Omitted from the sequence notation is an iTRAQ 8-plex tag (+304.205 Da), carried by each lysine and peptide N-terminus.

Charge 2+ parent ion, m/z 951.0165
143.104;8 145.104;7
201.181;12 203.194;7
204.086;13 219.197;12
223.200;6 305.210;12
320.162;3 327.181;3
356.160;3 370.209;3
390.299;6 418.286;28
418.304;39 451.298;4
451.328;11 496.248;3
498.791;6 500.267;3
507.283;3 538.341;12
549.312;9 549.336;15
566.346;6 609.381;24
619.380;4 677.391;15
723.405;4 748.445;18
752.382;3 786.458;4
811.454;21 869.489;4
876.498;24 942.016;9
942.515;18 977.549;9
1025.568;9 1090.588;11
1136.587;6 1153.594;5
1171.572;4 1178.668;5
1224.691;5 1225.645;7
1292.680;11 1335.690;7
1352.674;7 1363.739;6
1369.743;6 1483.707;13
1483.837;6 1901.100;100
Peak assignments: 451.33 [y1+ +K], 538.34 [y2+ +S], 609.38 [y3+ +A], 811.45 [y5+ +SD], 1025.57 [y7+ +TL], 1224.69 [y9+ +AQ], 418.30 [b1+ +I], 549.34 [b2+ +M], 677.39 [b3+ +Q], 748.45 [b4+ +A], 876.50 [b5+ +Q], 977.55 [b6+ +T], 1292.68 [b9+ +LSD], 1363.74 [b10+ +A], 1335.69 [y10-NH3+], 390.30 [a1+], 942.02 [parent-H2O++], 942.52 [parent-NH3++]
Possible peptides:
#1 IMQAQTLSDASK - 99%
Modifications: only the fixed ones
Error: -19.2 ppm
Bond coverage: 10 of 11
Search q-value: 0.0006
Order not shown by the fragments: S8-D9

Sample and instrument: Biological source: Arachis hypogaea. Sample conditions: run type: fraction series; material: shell; extract: high-pH reversed-phase peptide fraction; itraq channels: mixed treatment conditions. The peptides result from digestion with trypsin. These spectra were measured on TripleTOF 5600.